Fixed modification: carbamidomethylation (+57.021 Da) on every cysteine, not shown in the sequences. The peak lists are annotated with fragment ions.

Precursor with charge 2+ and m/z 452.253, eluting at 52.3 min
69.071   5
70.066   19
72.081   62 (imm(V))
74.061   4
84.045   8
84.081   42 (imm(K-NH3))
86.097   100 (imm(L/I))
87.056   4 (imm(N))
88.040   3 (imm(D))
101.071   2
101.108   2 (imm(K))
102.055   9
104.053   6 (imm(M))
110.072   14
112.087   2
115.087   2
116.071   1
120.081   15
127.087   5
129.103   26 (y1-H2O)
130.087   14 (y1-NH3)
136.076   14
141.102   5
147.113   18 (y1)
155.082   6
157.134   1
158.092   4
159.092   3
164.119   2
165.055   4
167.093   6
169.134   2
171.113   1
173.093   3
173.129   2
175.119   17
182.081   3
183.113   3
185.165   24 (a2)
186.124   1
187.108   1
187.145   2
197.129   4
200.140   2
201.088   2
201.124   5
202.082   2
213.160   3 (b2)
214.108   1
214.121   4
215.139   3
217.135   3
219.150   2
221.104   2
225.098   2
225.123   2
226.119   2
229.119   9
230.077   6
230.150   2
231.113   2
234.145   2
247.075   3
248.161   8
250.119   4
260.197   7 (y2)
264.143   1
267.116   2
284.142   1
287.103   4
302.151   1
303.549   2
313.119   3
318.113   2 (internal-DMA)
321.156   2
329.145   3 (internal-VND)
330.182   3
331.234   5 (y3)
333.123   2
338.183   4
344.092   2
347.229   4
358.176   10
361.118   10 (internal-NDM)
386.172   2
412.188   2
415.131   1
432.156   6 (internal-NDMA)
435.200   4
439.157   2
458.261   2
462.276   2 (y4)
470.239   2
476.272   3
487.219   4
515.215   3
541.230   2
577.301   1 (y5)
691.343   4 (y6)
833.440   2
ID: IVNDMALK
Conf.: 99%
Mods: none
Molecular formula: C39H70N10O12S
Monoisotopic mass: 902.4895 Da
Intensity explained: 53%
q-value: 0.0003
Observed mass: 902.491 Da

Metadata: In terms of species, the sample is from Staphylococcus aureus. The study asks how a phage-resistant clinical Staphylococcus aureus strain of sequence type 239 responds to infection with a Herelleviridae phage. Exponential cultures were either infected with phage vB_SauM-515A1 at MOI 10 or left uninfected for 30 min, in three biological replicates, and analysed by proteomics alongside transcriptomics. Recorded for this sample: strain: SA191REV (sequence type 239); material: cells; medium: LB. Proteolytic enzyme: trypsin. Note that the instrument was Q Exactive HF.